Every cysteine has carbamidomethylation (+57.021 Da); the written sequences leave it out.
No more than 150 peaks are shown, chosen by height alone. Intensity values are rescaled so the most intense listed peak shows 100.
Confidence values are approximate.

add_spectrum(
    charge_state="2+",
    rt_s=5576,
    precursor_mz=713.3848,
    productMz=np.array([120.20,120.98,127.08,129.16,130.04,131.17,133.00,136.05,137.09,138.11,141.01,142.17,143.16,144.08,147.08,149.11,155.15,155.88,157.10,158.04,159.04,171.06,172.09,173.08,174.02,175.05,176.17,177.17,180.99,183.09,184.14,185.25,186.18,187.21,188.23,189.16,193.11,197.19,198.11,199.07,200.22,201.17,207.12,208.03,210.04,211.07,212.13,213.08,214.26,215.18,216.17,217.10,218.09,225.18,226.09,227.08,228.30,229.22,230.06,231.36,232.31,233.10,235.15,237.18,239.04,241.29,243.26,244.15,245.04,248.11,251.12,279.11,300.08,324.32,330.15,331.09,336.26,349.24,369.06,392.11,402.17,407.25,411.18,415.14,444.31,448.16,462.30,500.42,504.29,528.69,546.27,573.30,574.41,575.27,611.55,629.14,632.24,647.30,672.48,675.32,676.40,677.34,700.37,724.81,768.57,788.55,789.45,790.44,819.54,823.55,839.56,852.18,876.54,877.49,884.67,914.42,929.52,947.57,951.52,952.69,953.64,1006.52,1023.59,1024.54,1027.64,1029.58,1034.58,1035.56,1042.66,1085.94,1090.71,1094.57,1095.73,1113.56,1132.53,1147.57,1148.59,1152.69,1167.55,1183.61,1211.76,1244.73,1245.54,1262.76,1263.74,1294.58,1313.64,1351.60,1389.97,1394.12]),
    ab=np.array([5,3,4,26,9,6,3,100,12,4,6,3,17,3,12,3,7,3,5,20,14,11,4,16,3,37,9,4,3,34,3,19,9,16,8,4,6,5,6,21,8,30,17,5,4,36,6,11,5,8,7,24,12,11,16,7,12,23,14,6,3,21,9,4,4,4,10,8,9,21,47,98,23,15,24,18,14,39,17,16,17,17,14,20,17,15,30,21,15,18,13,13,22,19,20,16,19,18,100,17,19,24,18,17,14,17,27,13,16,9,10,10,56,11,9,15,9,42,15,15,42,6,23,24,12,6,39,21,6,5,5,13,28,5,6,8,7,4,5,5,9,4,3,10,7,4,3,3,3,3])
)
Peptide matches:
  YDLSAGFPLITTK (very strong)
Mods: none; Monoisotopic mass: 1424.7551 Da; Precursor error: -0.1 ppm; Share of listed intensity explained: 29%; Protein match: Thymidylate synthase (thyA, A0QVR9); Residues: 39-51
Interpreted peaks: y6 at 672.48, b2 at 279.11, y8 at 876.54, a2 at 251.12, y9 at 947.57, y3 at 349.24, y10 at 1034.58, y4 at 462.30, y1-18 at 129.16, y11^2+ at 574.41, y10 iso1 at 1035.56, y2 at 248.11, y4-18 at 444.31, y7 at 819.54, b3 at 392.11, y1 at 147.08, y8 iso1 at 877.49, y12 at 1262.76, y9-18 at 929.52, y11 at 1147.57, y12 iso1 at 1263.74, y11 iso1 at 1148.59, immonium F at 120.20, y12-18 at 1244.73, y12-18 iso1 at 1245.54

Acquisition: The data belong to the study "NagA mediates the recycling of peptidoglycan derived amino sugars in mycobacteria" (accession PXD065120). The biological material was derived from Mycolicibacterium smegmatis. Sample details: material: whole cells; medium: Middlebrook 7H9; time: mid-exponential phase (OD600 0.8); genotype: wild type. Proteins were subjected to digestion with trypsin. The instrument used was Orbitrap Fusion. Fragment masses are of low resolution, good to about 0.5 m/z.